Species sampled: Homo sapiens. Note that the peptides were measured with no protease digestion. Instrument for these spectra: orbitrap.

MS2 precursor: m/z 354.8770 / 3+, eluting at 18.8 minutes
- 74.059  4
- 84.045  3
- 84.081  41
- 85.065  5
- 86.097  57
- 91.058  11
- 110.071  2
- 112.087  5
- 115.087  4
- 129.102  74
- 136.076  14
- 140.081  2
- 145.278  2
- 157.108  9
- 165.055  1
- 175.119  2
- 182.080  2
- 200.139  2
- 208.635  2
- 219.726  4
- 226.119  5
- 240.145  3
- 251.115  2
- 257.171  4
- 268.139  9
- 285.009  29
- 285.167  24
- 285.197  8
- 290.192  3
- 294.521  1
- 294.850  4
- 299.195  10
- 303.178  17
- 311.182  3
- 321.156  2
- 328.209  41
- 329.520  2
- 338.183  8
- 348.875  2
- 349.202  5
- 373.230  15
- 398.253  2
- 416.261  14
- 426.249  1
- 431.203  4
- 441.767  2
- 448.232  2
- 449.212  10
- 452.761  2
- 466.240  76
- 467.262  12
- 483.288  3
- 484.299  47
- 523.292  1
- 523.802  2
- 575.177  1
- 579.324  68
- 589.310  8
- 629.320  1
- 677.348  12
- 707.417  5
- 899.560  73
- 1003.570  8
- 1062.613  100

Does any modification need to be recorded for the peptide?
No.

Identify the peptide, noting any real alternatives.
RQAKIQRY
How sure: almost certain, 99%

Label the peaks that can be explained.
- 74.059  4 ?
- 84.045  3 immonium Q-NH3
- 84.081  41 immonium K-NH3
- 85.065  5 ?
- 86.097  57 immonium L/I
- 91.058  11 ?
- 110.071  2 ?
- 112.087  5 immonium R-NH3
- 115.087  4 ?
- 129.102  74 ?
- 136.076  14 immonium Y
- 140.081  2 ?
- 145.278  2 ?
- 157.108  9 ?
- 165.055  1 ?
- 175.119  2 ?
- 182.080  2 y1
- 200.139  2 int. AK
- 208.635  2 ?
- 219.726  4 ?
- 226.119  5 ?
- 240.145  3 ?
- 251.115  2 ?
- 257.171  4 a2
- 268.139  9 b2-NH3
- 285.009  29 ?
- 285.167  24 b2
- 285.197  8 ?
- 290.192  3 b5-H2O 2+
- 294.521  1 ?
- 294.850  4 ?
- 299.195  10 b5 2+
- 303.178  17 ?
- 311.182  3 ?
- 321.156  2 y2-NH3
- 328.209  41 a3
- 329.520  2 ?
- 338.183  8 y2
- 348.875  2 prec-H2O 3+
- 349.202  5 prec-NH3 3+
- 373.230  15 ?
- 398.253  2 int. IQR
- 416.261  14 ?
- 426.249  1 ?
- 431.203  4 ?
- 441.767  2 ?
- 448.232  2 y3-H2O
- 449.212  10 y3-NH3
- 452.761  2 ?
- 466.240  76 y3
- 467.262  12 ?
- 483.288  3 ?
- 484.299  47 b4
- 523.292  1 ?
- 523.802  2 ?
- 575.177  1 ?
- 579.324  68 y4
- 589.310  8 ?
- 629.320  1 ?
- 677.348  12 ?
- 707.417  5 y5
- 899.560  73 ?
- 1003.570  8 ?
- 1062.613  100 prec

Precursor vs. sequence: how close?
The m/z should be 354.8771 in theory, so the error is -0.2 ppm.

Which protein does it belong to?
Immunoglobulin-binding protein 1 (IGBP1, P78318), residues 155 to 162.

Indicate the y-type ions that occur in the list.
y1, y2, y3, y4 and y5.

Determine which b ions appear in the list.
b2, b4 and b5.